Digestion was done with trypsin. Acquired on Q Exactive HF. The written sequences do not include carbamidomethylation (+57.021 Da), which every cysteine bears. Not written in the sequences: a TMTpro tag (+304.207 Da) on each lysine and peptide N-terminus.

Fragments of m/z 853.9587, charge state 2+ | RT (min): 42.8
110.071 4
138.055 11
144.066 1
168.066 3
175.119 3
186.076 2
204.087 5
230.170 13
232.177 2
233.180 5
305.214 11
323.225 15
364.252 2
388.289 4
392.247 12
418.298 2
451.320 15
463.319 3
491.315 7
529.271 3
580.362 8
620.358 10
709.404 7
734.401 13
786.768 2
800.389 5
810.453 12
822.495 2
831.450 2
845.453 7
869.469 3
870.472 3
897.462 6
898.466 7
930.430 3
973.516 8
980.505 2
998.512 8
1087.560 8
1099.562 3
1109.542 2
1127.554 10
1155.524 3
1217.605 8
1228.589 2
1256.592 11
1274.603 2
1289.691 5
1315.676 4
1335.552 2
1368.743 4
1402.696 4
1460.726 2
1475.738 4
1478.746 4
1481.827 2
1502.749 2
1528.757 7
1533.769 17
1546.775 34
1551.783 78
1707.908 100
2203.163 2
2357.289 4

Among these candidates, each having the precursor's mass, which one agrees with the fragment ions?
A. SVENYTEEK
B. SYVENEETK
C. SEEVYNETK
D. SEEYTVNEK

Final answer: A, SVENYTEEK. The matched b and y ions number 15 for A, 6 for B, 4 for C and 6 for D.

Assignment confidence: firm
Fragment matches:
305.214,tag ion
364.252,a1+
392.247,b1+
451.320,y1+
463.319,a2+
491.315,b2+
580.362,y2+
620.358,b3+
709.404,y3+
734.401,b4+
810.453,y4+
869.469,a5+
897.462,b5+
898.466,b5+ iso1
973.516,y5+
980.505,b6-H2O+
998.512,b6+
1087.560,y6+
1099.562,a7+
1109.542,b7-H2O+
1127.554,b7+
1256.592,b8+
1315.676,y8+